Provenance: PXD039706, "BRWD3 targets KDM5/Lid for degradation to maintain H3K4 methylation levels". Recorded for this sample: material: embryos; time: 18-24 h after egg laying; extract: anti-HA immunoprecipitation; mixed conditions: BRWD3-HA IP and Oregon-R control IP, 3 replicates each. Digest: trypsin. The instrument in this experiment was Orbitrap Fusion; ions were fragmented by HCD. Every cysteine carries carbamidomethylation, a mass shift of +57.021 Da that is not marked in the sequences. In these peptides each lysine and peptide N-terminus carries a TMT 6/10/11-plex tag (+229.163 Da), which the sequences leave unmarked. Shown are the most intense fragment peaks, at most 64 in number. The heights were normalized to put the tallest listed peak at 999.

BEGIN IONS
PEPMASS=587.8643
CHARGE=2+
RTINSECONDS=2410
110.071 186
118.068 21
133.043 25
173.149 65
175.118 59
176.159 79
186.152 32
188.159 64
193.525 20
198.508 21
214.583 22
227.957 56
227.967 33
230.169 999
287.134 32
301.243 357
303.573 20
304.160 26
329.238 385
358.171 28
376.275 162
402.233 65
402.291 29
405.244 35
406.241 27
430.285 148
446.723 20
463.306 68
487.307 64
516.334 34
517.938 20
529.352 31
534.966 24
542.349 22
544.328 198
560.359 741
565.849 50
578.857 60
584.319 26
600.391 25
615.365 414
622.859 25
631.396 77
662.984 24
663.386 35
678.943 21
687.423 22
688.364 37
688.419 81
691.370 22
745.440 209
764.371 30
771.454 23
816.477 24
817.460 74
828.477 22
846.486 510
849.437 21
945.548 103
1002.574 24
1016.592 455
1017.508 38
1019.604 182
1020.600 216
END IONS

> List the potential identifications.
VTGGAPSK [0.99]

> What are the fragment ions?
230.169 = intact tag; 560.359 = y3; 846.486 = y7; 615.365 = b5; 329.238 = b1; 301.243 = a1; 745.440 = y6; 544.328 = b4; 376.275 = y1; 430.285 = b2; 688.419 = y5; 631.396 = y4; 463.306 = y2; 487.307 = b3; 578.857 = prec-H2O^2+; 516.334 = a4; 287.134 = internal TGGA; 402.291 = a2; 542.349 = y3-H2O; 828.477 = y7-H2O

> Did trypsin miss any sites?
Zero.